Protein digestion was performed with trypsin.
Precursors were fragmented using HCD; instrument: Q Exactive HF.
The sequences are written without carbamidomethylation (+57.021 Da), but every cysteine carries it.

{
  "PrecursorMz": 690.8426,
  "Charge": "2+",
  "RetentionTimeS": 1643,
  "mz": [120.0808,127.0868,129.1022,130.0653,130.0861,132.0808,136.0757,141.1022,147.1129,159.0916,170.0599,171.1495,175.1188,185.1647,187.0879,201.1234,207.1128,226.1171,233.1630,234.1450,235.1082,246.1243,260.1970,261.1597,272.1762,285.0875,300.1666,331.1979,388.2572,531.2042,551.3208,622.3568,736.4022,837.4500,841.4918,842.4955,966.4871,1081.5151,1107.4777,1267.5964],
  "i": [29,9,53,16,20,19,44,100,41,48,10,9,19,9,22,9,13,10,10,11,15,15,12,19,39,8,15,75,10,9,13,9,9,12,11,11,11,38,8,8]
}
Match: IWDETNAYQIK, 0.99
Modifications: none | Chemical formula: C63H93N15O20 | Calculated monoisotopic mass: 1379.6721 Da | Mass error: -1.1 ppm | Share of listed intensity explained: 45% | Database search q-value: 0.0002 | Residues the ladder does not order: none
Fragment annotation:
147.11	y1
260.20	y2
388.26	y3
551.32	y4
622.36	y5
736.40	y6
837.45	y7
966.49	y8
1081.52	y9
1267.60	y10
300.17	b2
129.10	y1-H2O
130.09	y1-NH3
272.18	a2
136.08	Y immonium
159.09	W immonium